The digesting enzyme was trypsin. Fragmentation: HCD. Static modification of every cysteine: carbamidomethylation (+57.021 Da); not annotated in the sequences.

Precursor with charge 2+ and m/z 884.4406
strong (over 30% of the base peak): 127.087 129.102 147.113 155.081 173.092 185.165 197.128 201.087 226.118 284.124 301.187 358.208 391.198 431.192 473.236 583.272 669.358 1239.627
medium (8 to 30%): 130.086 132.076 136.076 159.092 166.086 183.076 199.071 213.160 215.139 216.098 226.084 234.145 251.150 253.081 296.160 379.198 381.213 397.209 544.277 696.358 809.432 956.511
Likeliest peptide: EALTNPGEFLLSDFSK (99%)
PTMs: none
Elemental formula: C80H122N18O27
Precursor mass error: -3.4 ppm
Cleavages seen: 8 of 15
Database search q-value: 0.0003
Assigned peaks: 147.113 is y_1, 234.145 is y_2, 381.213 is y_3, 583.272 is y_5, 696.358 is y_6, 956.511 is y_8, 1239.627 is y_11, 201.087 is b_2, 129.102 is y_1-H2O, 130.086 is y_1-NH3, 183.076 is b_2-H2O, 296.160 is b_3-H2O, 397.209 is b_4-H2O, 173.092 is a_2, 284.124 is int. PGE, 431.192 is int. PGEF, 544.277 is int. PGEFL